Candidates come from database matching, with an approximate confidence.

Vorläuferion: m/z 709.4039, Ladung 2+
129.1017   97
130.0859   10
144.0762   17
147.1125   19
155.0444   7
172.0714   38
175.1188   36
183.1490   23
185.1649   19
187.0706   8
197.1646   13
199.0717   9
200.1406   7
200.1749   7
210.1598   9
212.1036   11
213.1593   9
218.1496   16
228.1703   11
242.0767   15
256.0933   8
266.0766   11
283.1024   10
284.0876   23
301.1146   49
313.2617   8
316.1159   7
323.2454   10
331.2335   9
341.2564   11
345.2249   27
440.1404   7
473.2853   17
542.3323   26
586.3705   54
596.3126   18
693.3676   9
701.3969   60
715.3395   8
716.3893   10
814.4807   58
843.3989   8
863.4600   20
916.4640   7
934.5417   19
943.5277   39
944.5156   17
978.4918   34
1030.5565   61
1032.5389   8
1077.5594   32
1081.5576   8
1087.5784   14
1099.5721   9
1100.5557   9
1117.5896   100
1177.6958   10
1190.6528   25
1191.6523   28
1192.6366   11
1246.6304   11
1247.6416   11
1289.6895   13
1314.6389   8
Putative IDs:
  KVIVDFSSPNIAK, confident
Elemental formula: C65H108N16O19
Precursor error: -3.1 ppm
Backbone bonds with an ion: 10 of 12
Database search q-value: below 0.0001
Protein match: Arginine--tRNA ligase, cytoplasmic (RARS1, P54136)
Residues whose order the peaks leave open: P9-N10
Explained peaks:
129.1017	y1-H2O+
130.0859	y1-NH3+
147.1125	y1+
200.1406	y2-H2O+
200.1749	a2+
210.1598	b2-H2O+
218.1496	y2+
228.1703	b2+
313.2617	a3+
323.2454	b3-H2O+
331.2335	y3+
341.2564	b3+
542.3323	y5+
716.3893	y7+
863.4600	y8+
978.4918	y9+
1077.5594	y10+
1087.5784	b10+
1190.6528	y11+
1191.6523	y11+ M+1
1289.6895	y12+
Likely interfering peptide: NGESSELDLQGIR (2+), giving b2+ 172.0714, y1+ 175.1188, b3+ 301.1146, y3+ 345.2249, y4+ 473.2853, y5+ 586.3705, y6+ 701.3969, y7+ 814.4807, y9+ 1030.5565, y10+ 1117.5896, y11+ 1246.6304

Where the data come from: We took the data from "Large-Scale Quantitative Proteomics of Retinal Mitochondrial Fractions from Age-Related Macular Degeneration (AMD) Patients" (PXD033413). Species of origin: Homo sapiens. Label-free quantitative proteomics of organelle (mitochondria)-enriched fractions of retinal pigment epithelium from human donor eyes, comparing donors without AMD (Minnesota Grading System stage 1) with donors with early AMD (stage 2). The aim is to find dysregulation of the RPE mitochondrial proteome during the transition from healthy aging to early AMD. Sample details: material: retinal pigment epithelium, organelle-enriched fraction; clinical group: no AMD (Minnesota Grading System stage 1). Proteolytic enzyme: trypsin. Spectra were acquired on Orbitrap Fusion Lumos.